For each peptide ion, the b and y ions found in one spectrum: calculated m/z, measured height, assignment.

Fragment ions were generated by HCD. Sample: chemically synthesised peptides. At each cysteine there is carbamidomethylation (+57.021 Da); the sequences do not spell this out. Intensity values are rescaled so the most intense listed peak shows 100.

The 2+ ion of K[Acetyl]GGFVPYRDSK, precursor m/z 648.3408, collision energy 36
147.113[7.0%] [y1] 228.134[20.0%] [b2] 234.145[9.0%] [y2] 285.156[56.0%] [b3]
349.172[2.0%] [y3] 383.198[3.0%] [y6++] 432.224[17.0%] [b4] 505.273[5.0%] [y4]
531.293[3.0%] [b5] 628.345[2.0%] [b6] 668.336[4.0%] [y5] 765.389[100.0%] [y6]
864.457[21.0%] [y7] 1011.526[8.0%] [y8] 1062.537[10.0%] [b9] 1068.547[19.0%] [y9]
1125.569[34.0%] [y10]

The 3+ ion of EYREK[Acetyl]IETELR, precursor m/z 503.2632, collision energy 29
175.119[15.0%] [y1] 259.650[5.0%] [y4++] 288.203[21.0%] [y2] 293.113[1.0%] [b2]
374.685[10.0%] [b5++] 380.714[1.0%] [y6++] 417.246[27.0%] [y3] 449.214[1.0%] [b3]
518.293[86.0%] [y4] 608.338[20.0%] [y9++] 647.336[100.0%] [y5] 689.870[11.0%] [y10++]
748.362[32.0%] [b5] 760.420[21.0%] [y6] 861.446[11.0%] [b6] 990.489[3.0%] [b7]

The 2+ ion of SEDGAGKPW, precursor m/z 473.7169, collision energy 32
205.097[16.0%] [y1] 217.082[75.0%] [b2] 302.150[100.0%] [y2] 308.166[2.0%] [y6++]
332.109[12.0%] [b3] 389.130[3.0%] [b4] 430.245[3.0%] [y3] 487.266[27.0%] [y4]
558.303[10.0%] [y5] 615.325[20.0%] [y6] 730.352[40.0%] [y7] 742.337[5.0%] [b8]

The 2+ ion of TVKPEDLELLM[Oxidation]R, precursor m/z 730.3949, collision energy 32
175.119[6.2%] [y1] 201.123[13.6%] [b2] 322.154[2.5%] [y2] 329.218[3.7%] [b3]
426.271[1.2%] [b4] 435.238[2.5%] [y3] 548.323[7.4%] [y4] 566.289[18.5%] [y9++]
630.337[61.7%] [y10++] 670.341[3.7%] [b6] 677.365[6.2%] [y5] 790.449[11.1%] [y6]
905.476[8.6%] [y7] 912.467[2.5%] [b8] 1034.519[7.4%] [y8] 1131.571[100.0%] [y9]
1259.666[6.2%] [y10]

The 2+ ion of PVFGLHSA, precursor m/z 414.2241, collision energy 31
177.087[20.0%] [y2] 197.128[70.0%] [b2] 314.146[100.0%] [y3] 326.184[14.0%] [b6++]
401.218[21.0%] [b4] 484.251[26.0%] [y5] 514.302[17.0%] [b5] 631.320[78.0%] [y6]
730.388[26.0%] [y7]

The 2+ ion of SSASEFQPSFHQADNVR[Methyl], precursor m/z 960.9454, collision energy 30
189.135[4.0%] [y1] 246.108[1.0%] [b3] 333.140[2.0%] [b4] 402.246[10.0%] [y3]
462.183[7.0%] [b5] 517.273[3.0%] [y4] 588.310[7.0%] [y5] 592.794[20.0%] [y10++]
609.251[7.0%] [b6] 716.369[9.0%] [y6] 730.357[7.0%] [y12++] 737.310[3.0%] [b7]
794.879[1.0%] [y13++] 838.395[5.0%] [y14++] 853.427[15.0%] [y7] 873.913[2.0%] [y15++]
1000.496[4.0%] [y8] 1087.528[5.0%] [y9] 1184.581[100.0%] [y10] 1205.522[1.0%] [b11]
1312.639[12.0%] [y11] 1459.708[6.0%] [y12] 1588.750[1.0%] [y13]

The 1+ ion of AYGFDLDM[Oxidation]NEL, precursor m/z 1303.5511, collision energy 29
235.108[34.0%] [b2] 261.145[5.0%] [y2] 292.129[41.0%] [b3] 375.187[32.0%] [y3]
439.198[23.0%] [b4] 522.223[59.0%] [y4] 554.225[80.0%] [b5] 637.250[43.0%] [y5]
667.309[55.0%] [b6] 750.334[33.0%] [y6] 782.336[100.0%] [b7] 865.361[52.0%] [y7]
929.371[49.0%] [b8] 1012.429[10.0%] [y8] 1043.414[32.0%] [b9] 1069.451[37.0%] [y9]
1172.456[75.0%] [b10] 1232.514[9.0%] [y10]